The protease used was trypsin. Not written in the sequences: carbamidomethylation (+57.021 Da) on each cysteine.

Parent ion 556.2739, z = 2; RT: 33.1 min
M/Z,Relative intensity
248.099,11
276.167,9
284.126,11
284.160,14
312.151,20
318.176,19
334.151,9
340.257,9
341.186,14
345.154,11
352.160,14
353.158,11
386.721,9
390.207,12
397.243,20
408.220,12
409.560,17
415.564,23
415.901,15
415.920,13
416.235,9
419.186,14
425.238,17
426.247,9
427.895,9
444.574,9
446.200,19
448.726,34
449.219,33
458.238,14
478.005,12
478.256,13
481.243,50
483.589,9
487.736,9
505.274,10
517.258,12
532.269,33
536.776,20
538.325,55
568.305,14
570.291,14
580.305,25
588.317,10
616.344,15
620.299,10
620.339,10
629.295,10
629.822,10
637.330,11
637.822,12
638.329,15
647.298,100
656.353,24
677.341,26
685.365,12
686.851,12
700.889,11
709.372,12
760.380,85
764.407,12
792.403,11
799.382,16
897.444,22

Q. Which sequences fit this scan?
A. DVHLDLEDR
Confidence: 99%

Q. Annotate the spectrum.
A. 419.19 [y3] | 532.27 [y4] | 647.30 [y5] | 760.38 [y6] | 897.44 [y7] | 449.22 [y7²⁺] | 352.16 [b3] | 334.15 [b3-H2O]

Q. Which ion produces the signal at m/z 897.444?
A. m/z 897.444 is identified as y7, representing the last 7 residues (HLDLEDR), charge 1+.